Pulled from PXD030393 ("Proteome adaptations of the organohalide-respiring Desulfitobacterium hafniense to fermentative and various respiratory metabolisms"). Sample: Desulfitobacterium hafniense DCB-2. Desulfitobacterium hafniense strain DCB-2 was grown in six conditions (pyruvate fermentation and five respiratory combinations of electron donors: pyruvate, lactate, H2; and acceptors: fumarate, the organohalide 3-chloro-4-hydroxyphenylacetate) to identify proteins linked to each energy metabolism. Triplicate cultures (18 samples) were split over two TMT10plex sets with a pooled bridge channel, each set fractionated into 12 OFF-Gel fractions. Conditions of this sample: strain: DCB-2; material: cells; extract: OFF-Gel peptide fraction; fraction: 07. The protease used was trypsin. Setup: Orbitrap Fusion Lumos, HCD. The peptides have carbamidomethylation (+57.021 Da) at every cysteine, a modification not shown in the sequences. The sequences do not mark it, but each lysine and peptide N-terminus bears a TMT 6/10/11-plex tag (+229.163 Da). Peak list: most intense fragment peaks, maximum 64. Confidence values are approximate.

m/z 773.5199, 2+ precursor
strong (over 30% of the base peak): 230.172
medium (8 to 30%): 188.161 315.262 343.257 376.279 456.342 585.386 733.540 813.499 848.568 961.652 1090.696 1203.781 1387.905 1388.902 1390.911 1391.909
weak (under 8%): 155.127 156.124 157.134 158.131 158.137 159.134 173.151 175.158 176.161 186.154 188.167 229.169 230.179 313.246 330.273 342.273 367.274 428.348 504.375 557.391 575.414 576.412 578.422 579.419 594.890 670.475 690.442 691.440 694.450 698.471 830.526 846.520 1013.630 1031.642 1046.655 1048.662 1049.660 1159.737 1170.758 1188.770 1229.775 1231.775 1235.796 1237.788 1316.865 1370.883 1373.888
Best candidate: ILEIDKK - 0.99
Mass error: +9.2 ppm
Matched intensity: 60%
Bond coverage: 6 of 6
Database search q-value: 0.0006
Source protein: FAD linked oxidase domain protein (Dhaf_4383, B8FVI6)
Protein positions: 86-92
Protein's organism: Desulfitobacterium hafniense
Precursor neutral mass: 1545.025 Da
Fragment assignments: 230.172 -> intact tag | 315.262 -> a1 | 343.257 -> b1 | 376.279 -> y1 | 428.348 -> a2 | 456.342 -> b2 | 557.391 -> a3 | 585.386 -> b3 | 670.475 -> a4 | 698.471 -> b4 | 733.540 -> y2 | 813.499 -> b5 | 848.568 -> y3 | 961.652 -> y4 | 1090.696 -> y5 | 1170.758 -> b6 | 1203.781 -> y6